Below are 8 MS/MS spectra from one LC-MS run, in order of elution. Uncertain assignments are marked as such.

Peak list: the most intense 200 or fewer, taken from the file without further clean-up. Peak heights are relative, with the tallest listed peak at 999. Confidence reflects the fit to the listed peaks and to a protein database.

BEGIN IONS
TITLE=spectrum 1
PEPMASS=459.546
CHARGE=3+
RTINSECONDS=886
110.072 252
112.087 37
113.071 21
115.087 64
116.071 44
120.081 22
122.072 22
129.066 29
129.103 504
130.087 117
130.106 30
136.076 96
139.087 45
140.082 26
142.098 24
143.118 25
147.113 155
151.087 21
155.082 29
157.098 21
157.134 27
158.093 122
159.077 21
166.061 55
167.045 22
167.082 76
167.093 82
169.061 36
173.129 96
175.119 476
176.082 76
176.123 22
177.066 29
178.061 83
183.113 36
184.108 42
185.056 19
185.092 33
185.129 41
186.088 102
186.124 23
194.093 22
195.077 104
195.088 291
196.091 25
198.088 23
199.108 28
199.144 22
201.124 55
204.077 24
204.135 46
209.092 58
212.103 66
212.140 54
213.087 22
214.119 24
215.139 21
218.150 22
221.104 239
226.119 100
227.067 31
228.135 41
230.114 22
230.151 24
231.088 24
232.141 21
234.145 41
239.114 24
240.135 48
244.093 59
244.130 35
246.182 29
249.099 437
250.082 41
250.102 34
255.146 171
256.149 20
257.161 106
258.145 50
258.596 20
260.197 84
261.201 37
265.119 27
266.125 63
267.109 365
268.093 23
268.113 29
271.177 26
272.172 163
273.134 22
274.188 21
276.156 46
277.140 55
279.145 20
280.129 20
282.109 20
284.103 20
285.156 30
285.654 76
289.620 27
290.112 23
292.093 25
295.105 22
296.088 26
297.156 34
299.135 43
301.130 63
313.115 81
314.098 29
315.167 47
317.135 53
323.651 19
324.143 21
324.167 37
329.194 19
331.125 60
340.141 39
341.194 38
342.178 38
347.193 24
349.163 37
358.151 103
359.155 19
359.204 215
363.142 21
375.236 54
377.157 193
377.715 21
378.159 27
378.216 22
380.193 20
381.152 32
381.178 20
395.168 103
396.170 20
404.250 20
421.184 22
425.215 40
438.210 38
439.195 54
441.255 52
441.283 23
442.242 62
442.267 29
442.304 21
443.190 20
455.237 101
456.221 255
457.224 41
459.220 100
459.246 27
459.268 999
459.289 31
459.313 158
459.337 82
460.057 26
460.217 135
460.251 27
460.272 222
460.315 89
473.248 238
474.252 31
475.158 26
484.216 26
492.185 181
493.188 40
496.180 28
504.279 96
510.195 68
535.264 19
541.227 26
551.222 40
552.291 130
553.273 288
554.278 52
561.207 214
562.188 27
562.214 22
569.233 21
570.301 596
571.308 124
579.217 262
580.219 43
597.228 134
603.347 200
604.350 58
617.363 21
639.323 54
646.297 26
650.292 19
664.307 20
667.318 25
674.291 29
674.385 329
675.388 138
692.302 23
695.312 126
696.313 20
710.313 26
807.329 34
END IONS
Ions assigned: -
Interpretation: no confident match

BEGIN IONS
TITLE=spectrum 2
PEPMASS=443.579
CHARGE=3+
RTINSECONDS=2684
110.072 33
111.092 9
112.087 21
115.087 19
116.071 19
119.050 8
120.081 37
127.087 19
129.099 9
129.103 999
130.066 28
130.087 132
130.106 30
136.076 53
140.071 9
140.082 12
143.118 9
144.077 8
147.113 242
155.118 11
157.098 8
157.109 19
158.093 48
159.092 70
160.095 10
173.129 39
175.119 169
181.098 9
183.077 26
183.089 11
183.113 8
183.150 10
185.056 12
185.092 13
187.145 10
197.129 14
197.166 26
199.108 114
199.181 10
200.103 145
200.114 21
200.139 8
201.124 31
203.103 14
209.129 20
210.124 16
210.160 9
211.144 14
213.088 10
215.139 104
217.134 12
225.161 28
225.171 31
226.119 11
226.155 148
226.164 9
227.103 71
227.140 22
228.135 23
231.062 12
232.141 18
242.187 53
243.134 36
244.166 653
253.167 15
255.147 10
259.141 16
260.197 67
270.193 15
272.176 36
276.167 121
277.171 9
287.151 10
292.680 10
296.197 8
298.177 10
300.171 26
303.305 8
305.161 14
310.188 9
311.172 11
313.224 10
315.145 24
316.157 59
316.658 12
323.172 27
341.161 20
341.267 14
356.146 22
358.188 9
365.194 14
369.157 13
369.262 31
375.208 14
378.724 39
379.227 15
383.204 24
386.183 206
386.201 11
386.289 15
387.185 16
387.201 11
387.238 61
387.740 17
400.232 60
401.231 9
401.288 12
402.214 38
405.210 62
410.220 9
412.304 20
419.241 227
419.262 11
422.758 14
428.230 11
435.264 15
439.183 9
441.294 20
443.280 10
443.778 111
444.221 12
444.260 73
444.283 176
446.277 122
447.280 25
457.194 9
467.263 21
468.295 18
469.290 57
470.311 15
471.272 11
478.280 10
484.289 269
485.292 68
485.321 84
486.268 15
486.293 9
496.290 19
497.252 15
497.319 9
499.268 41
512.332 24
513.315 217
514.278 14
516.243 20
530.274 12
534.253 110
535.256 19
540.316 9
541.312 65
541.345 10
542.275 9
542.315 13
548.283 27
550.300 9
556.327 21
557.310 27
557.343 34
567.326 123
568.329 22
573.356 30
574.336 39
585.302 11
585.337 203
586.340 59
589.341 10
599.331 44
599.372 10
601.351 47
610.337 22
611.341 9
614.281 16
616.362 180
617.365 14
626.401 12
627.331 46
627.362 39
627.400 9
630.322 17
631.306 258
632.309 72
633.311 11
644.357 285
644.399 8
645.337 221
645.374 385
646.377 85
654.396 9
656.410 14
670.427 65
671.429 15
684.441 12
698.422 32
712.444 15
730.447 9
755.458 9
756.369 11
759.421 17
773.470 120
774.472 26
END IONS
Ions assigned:
y1 +R	175.119
y2 +T	276.167
y3 +E	405.210
y4 +Q(+0.98)	534.253
y5 +P	631.306
y5²⁺	316.157
y9²⁺	530.274
b2 +RL	270.193
b3 +V	369.262
b4 +D	484.289
b5 +T	585.337
b6 +L	698.422
y1-H2O	157.109
y1-NH3	158.093
y2-NH3	259.141
y3-H2O	387.201
y4-H2O	516.243
y5-NH3	614.281
b2-NH3	253.167
b2-NH3²⁺	127.087
b4-NH3	467.263
b5-H2O	567.326
a3	341.267
a5	557.343
a6	670.427
immonium R-NH3	112.087
y2 isotope	277.171
y5²⁺ isotope	316.658
b4 isotope	485.292
b4 2nd isotope	486.293
y4 isotope	535.256
b5-H2O isotope	568.329
b5 isotope	586.340
y5 isotope	632.309
y5 2nd isotope	633.311
a6 isotope	671.429
Interpretation: RLVDTLPQ(+0.98)ETR
Posterior probability: 0.99
Bonds covered: 9 of 10

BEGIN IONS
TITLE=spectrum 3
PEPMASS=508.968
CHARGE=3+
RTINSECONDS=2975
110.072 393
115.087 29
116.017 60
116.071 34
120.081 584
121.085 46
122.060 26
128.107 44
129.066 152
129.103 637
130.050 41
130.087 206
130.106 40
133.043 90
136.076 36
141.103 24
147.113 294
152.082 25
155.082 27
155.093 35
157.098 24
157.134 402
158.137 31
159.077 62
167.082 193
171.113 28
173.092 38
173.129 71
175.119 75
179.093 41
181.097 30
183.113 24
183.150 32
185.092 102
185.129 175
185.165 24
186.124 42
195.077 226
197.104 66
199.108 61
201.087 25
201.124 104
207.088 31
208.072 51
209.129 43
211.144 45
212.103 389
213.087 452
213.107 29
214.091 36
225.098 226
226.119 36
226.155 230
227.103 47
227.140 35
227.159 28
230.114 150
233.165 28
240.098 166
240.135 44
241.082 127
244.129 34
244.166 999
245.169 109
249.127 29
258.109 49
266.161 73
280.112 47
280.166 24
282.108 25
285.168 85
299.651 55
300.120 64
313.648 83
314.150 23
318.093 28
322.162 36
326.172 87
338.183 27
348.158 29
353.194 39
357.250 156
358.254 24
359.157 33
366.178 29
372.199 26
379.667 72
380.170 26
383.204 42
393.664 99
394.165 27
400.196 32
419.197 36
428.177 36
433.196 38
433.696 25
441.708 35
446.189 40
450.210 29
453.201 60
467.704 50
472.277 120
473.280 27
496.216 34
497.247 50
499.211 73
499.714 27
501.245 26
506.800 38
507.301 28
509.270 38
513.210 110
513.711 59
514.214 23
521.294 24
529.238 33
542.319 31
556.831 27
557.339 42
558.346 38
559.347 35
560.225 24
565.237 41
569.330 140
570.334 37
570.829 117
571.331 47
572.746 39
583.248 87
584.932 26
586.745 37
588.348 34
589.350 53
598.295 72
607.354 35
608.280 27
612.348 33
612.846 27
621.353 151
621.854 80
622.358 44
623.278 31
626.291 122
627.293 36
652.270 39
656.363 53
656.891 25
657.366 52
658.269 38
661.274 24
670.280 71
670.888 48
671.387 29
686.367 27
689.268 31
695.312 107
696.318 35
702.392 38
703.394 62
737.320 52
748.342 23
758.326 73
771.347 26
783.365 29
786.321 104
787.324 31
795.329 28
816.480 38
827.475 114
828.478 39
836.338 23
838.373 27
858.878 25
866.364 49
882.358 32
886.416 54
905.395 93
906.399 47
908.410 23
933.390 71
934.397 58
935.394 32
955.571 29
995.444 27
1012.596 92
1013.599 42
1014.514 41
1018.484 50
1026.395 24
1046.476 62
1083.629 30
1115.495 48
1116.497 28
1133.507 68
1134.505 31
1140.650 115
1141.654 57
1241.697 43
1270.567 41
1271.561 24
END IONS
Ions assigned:
y1 +K	147.113
y8	827.475
y9 +K	955.571
y10 +G	1012.596
y10²⁺	506.800
y11 +A	1083.629
y11²⁺	542.319
y12 +G	1140.650
y12²⁺	570.829
y13 +T	1241.697
y13²⁺	621.353
y14²⁺ +V	670.888
b2 +AL	185.129
y1-H2O	129.103
y1-NH3	130.087
y13-H2O²⁺	612.348
a2	157.134
y1-H2O isotope	130.106
a2 isotope	158.137
y10²⁺ isotope	507.301
y12²⁺ isotope	571.331
y13-H2O²⁺ isotope	612.846
y13²⁺ isotope	621.854
y13²⁺ 2nd isotope	622.358
y14²⁺ isotope	671.387
y8 isotope	828.478
y10 isotope	1013.599
y12 isotope	1141.654
Interpretation: ALVTGAGKGIGRDT(-18.01)VK
Posterior probability: 0.20
Lower-ranked matches: ALVTGAGKGIGRD(-18.01)TVK - 0.15

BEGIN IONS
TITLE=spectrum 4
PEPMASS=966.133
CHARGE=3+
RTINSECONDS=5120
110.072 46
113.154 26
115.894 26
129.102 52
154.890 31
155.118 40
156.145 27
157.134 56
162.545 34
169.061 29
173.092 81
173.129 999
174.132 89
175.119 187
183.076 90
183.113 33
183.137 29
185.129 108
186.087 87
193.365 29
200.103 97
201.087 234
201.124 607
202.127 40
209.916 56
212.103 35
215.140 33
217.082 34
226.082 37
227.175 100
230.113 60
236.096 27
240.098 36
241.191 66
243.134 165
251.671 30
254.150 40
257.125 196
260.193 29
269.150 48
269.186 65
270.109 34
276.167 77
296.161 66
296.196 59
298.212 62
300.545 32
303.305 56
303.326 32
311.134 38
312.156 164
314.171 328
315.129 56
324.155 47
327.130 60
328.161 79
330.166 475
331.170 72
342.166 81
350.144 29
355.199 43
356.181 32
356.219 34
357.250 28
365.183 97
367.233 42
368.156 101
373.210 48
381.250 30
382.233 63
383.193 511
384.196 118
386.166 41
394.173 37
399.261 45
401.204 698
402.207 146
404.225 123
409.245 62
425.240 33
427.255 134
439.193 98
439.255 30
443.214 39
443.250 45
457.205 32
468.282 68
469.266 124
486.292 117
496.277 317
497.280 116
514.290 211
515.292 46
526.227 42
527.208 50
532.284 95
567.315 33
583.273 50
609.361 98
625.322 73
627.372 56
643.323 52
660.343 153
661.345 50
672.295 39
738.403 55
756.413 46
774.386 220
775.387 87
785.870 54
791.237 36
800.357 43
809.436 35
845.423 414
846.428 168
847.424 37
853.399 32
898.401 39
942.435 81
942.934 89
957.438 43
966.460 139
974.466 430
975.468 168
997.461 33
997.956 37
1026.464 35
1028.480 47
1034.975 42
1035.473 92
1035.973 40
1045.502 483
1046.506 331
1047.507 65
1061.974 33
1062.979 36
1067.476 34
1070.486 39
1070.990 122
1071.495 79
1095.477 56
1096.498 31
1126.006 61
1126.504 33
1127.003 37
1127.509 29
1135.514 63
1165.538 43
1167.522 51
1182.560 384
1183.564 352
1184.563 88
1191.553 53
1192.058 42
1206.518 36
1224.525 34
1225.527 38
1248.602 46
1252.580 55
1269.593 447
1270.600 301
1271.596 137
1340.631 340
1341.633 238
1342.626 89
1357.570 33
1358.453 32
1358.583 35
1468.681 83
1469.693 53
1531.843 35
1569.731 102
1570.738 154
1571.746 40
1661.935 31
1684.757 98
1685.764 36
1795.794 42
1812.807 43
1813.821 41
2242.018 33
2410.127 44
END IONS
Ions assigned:
y1 +R	175.119
y2 +T	276.167
y3 +Q	404.225
y4 +Q	532.284
y5 +Q	660.343
y6 +N	774.386
y7 +A	845.423
y8 +E	974.466
y9 +A	1045.502
y10 +H	1182.560
y11 +S	1269.593
y12 +A	1340.631
y13 +Q	1468.681
y14 +T	1569.731
y15 +D	1684.757
y17²⁺ +AQ	942.435
y19²⁺ +GQ(+0.98)	1035.473
y20²⁺ +A	1070.990
y21²⁺ +E	1135.514
b2 +SI	201.124
b3 +E	330.166
b4 +A	401.204
b5 +L	514.290
b6 +L	627.372
b7 +E	756.413
y5-NH3	643.323
y8-NH3	957.438
y9-NH3	1028.480
y10-NH3	1165.538
y10-NH3²⁺	583.273
y16-NH3	1795.794
y16-NH3²⁺	898.401
y20-H2O²⁺	1061.974
b2-H2O	183.113
b3-H2O	312.156
b4-H2O	383.193
b5-H2O	496.277
b6-H2O	609.361
b7-H2O	738.403
b8-H2O	809.436
a2	173.129
a4	373.210
a5	486.292
int(AL-CO)	157.134
int(EA-CO)	173.092
int(EA-H2O)	183.076
int(AL)	185.129
int(AN)	186.087
int(AQ)	200.103
int(EA)	201.087
int(TQ-H2O)	212.103
int(IE-CO)	215.140
int(DT)	217.082
int(LL)	227.175
int(TQ)	230.113
int(IE)	243.134
int(QQ)	257.125
int(IEA-H2O)	296.161
int(ALL)	298.212
int(IEA)	314.171
int(AQD)	315.129
int(LLE)	356.219
int(GQ(+0.98)AQ)	386.166
int(IEAL)	427.255
immonium H	110.072
a2 isotope	174.132
b2 isotope	202.127
b3 isotope	331.170
b4-H2O isotope	384.196
b4 isotope	402.207
b5-H2O isotope	497.280
b5 isotope	515.292
y5 isotope	661.345
y6 isotope	775.387
y7 isotope	846.428
y7 2nd isotope	847.424
y17²⁺ isotope	942.934
y8 isotope	975.468
y19²⁺ isotope	1035.973
y9 isotope	1046.506
y9 2nd isotope	1047.507
y20²⁺ isotope	1071.495
y10 isotope	1183.564
y10 2nd isotope	1184.563
y11 isotope	1270.600
y11 2nd isotope	1271.596
y12 isotope	1341.633
y12 2nd isotope	1342.626
y13 isotope	1469.693
y14 isotope	1570.738
y14 2nd isotope	1571.746
y15 isotope	1685.764
Interpretation: SIEALLEAGQ(+0.98)AQDTQASHAEANQQQTR
Posterior probability: 0.50
Lower-ranked matches: SIEALLEAGQAQDTQASHAEANQQQTR via the M+1 peak - 0.45

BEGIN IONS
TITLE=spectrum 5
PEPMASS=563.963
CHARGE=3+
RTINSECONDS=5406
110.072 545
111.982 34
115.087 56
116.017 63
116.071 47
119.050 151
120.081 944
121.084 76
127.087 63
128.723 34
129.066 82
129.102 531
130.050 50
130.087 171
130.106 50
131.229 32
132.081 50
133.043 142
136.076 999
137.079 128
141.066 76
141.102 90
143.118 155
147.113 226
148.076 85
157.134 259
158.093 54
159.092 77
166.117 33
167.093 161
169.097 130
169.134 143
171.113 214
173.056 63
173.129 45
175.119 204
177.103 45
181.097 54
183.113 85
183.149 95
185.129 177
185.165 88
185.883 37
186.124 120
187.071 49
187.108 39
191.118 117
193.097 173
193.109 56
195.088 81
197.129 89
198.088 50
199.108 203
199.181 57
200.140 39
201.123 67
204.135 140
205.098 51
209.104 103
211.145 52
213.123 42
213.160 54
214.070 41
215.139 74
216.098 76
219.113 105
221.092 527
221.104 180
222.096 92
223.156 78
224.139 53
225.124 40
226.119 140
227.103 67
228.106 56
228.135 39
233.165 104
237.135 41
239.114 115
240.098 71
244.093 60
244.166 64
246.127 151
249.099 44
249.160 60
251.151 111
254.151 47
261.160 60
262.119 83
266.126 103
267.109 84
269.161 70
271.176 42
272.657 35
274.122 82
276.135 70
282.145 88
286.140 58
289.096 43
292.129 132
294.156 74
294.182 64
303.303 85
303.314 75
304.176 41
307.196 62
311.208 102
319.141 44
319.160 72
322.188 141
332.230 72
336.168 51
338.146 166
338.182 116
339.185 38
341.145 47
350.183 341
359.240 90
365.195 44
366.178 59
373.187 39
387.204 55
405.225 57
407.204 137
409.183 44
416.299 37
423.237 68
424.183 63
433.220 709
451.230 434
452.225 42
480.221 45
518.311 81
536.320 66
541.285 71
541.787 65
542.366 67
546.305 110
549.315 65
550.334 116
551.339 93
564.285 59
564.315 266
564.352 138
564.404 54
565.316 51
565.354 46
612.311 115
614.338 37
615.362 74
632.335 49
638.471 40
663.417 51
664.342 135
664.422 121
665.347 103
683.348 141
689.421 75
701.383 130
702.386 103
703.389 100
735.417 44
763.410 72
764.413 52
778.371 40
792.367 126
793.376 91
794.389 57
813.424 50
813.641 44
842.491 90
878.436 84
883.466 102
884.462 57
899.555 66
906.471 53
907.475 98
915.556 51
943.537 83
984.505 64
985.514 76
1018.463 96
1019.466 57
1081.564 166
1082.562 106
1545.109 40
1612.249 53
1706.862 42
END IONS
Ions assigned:
y1 +K	147.113
y2 +G	204.135
y3 +D	319.160
y5 +H(+57.02)V	612.311
y6 +A	683.348
y8 +TV	883.466
y9 +T	984.505
y10 +P	1081.564
y10²⁺	541.285
b2 +YG	221.092
b3 +A	292.129
y1-H2O	129.102
y1-NH3	130.087
y2-H2O	186.124
y2-NH3	187.108
b3-H2O	274.122
a2	193.097
int(GAF)	276.135
int(VAH(+57.02))	365.195
int(H(+57.02)VD)	409.183
int(AH(+57.02)VD)	480.221
int(PTTVAH(+57.02))	664.342
immonium H	110.072
immonium F	120.081
immonium Y	136.076
immonium F isotope	121.084
y1-H2O isotope	130.106
immonium Y isotope	137.079
b2 isotope	222.096
y10²⁺ isotope	541.787
int(PTTVAH(+57.02)) isotope	665.347
y8 isotope	884.462
y9 isotope	985.514
y10 isotope	1082.562
Interpretation: YGAFGLPTTVAH(+57.02)VDGK
Posterior probability: 0.70

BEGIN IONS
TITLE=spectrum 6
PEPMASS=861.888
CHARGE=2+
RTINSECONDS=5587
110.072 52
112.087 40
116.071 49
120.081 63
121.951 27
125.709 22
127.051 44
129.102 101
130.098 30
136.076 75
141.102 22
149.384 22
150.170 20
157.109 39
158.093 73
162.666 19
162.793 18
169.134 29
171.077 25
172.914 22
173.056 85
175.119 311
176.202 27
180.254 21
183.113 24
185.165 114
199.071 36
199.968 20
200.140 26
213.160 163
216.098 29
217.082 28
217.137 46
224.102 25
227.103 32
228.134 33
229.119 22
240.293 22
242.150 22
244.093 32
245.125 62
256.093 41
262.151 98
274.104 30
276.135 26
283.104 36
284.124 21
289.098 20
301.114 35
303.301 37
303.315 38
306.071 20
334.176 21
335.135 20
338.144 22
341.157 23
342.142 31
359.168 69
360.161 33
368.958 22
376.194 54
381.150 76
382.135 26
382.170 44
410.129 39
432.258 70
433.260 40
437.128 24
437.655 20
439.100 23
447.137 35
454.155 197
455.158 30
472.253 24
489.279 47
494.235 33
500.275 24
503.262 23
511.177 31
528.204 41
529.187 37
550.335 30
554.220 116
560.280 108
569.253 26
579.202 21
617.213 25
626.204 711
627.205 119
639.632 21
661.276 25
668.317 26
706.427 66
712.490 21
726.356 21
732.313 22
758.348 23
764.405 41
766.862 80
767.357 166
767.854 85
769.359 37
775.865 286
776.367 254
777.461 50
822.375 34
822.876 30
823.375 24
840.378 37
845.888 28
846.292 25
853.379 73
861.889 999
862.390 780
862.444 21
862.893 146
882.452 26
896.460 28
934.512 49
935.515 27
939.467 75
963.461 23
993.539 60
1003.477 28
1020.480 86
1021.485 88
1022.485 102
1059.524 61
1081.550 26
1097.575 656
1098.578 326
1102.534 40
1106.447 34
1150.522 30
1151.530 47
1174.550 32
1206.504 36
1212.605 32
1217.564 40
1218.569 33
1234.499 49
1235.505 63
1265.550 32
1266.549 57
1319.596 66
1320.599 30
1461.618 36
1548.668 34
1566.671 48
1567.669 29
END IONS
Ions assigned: -
Interpretation: no reliable match

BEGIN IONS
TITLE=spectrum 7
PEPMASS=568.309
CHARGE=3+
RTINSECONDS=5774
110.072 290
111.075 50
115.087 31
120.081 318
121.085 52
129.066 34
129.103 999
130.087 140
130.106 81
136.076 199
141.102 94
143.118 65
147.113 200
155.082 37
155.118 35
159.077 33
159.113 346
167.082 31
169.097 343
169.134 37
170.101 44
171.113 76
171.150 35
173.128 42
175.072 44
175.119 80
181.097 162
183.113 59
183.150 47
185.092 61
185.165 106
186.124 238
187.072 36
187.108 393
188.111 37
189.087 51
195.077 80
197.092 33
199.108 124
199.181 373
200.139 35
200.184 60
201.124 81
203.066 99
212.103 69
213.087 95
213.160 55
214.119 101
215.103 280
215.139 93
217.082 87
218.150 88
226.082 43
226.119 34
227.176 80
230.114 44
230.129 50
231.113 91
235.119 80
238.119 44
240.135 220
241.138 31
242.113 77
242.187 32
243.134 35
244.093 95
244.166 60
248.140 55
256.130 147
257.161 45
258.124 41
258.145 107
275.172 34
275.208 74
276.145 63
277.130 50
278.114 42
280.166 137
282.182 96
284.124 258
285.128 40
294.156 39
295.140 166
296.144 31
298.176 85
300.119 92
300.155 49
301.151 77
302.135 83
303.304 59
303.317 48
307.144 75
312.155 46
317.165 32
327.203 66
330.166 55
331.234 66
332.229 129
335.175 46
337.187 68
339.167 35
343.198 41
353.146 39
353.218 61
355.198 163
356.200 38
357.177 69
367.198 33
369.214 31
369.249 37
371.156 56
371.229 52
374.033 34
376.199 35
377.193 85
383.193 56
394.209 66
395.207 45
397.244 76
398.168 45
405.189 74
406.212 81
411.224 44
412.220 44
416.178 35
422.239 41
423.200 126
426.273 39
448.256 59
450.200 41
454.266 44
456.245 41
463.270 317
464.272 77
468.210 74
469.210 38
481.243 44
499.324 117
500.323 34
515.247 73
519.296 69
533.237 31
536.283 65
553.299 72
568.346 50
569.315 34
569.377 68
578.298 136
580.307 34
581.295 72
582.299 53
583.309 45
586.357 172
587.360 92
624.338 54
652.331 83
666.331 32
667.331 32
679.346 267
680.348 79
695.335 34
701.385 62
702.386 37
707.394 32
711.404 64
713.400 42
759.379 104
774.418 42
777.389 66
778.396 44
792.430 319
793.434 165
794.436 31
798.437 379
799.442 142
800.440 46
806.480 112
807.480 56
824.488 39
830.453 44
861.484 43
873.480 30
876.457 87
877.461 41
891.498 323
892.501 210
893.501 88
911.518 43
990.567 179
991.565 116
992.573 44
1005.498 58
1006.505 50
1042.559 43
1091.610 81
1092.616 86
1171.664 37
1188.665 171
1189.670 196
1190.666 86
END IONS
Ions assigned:
y1 +K	147.113
y2 +K	275.208
y3 +G	332.229
y4 +M	463.270
y5 +D	578.298
y6 +T	679.346
y7 +L	792.430
y8 +V	891.498
y9 +V	990.567
y10 +T	1091.610
y11 +P	1188.665
b2 +VN(+0.98)	215.103
b3 +S	302.135
b5 +VN	515.247
y1-H2O	129.103
y1-NH3	130.087
y7-H2O	774.418
y8-H2O	873.480
b2-H2O	197.092
b3-H2O	284.124
b4-H2O	383.193
b7-H2O	695.335
a2	187.108
int(PTV-H2O)	280.166
int(PTV)	298.176
int(SVN)	301.151
int(LTD-H2O)	312.155
int(MGK)	317.165
int(LTD)	330.166
int(PTVV)	397.244
int(VNPT)	412.220
int(N(+0.98)SVN)	416.178
y1-H2O isotope	130.106
a2 isotope	188.111
b3-H2O isotope	285.128
y4 isotope	464.272
y6 isotope	680.348
y7 isotope	793.434
y7 2nd isotope	794.436
y8 isotope	892.501
y8 2nd isotope	893.501
y9 isotope	991.565
y9 2nd isotope	992.573
y10 isotope	1092.616
y11 isotope	1189.670
y11 2nd isotope	1190.666
Interpretation: VN(+0.98)SVNPTVVLTDMGKK
Posterior probability: 0.95
Bonds covered: 13 of 15

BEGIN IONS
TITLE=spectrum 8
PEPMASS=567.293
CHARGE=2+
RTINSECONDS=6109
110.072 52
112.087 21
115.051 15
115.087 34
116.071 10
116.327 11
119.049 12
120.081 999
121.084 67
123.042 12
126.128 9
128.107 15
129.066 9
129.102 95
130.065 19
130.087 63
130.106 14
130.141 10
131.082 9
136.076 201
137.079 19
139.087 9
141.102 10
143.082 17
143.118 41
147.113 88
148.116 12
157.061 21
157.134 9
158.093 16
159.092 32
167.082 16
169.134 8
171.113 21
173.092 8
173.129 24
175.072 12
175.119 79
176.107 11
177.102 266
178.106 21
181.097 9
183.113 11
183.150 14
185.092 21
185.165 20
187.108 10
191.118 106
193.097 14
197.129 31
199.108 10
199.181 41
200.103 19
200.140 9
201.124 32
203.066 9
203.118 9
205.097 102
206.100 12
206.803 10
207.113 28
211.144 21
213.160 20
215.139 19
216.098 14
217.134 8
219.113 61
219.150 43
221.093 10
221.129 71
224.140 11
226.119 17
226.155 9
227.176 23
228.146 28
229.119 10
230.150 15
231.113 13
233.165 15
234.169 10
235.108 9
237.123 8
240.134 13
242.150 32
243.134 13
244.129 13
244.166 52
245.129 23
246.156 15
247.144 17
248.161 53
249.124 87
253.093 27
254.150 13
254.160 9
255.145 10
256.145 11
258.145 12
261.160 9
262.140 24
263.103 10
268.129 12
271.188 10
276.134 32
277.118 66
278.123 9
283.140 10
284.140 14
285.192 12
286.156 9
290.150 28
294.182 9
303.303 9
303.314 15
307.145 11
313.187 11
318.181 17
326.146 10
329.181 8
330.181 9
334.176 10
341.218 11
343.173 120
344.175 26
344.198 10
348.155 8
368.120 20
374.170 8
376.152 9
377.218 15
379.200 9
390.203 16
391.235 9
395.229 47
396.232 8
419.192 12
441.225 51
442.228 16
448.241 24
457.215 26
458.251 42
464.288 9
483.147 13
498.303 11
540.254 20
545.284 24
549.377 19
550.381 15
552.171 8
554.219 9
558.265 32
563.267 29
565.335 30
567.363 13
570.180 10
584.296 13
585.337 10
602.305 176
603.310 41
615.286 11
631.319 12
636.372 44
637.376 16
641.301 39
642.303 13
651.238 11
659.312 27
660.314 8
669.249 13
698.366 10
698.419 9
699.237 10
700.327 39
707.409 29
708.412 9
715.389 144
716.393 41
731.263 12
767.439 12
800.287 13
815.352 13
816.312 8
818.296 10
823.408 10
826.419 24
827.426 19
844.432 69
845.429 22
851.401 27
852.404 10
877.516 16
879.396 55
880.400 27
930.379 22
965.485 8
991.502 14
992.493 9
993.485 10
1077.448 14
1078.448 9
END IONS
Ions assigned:
y1 +R	175.119
y3 +PW	458.251
y4 +S	545.284
y5 +G	602.305
y6 +L	715.389
y7 +Q(+0.98)	844.432
y8 +F	991.502
b2 +AA	143.082
b3 +F	290.150
b4 +Q(+0.98)	419.192
y1-NH3	158.093
y3-NH3	441.225
y5-H2O	584.296
y6-NH3	698.366
y7-H2O	826.419
a2	115.087
int(LGS-H2O)	240.134
int(LGS)	258.145
int(AFQ(+0.98))	348.155
int(FQ(+0.98)L)	390.203
immonium R-NH3	112.087
immonium F	120.081
immonium W	159.092
immonium F isotope	121.084
y3-NH3 isotope	442.228
y5 isotope	603.310
y6 isotope	716.393
y7-H2O isotope	827.426
y7 isotope	845.429
Interpretation: AAFQ(+0.98)LGSPWR
Posterior probability: 0.99
Bonds covered: 7 of 9

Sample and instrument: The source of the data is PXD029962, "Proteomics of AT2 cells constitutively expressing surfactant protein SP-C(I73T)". Sample organism: Mus musculus. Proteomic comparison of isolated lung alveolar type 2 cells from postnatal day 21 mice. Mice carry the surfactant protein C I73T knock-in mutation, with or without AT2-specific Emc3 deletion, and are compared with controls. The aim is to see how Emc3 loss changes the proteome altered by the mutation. AT2 cells isolated, proteins extracted by MPLEx, reduced, alkylated, trypsin digested, C18 desalted; nanoLC (70 cm C18) on Q Exactive HF-X, data-dependent HCD, label-free. Sample details: strain: C57BL/6J; material: isolated lung alveolar type 2 cells; genotype: Sftpc I73T knock-in (I73T/CreERT). The sample was digested using trypsin. For these spectra the fragmentation method was HCD.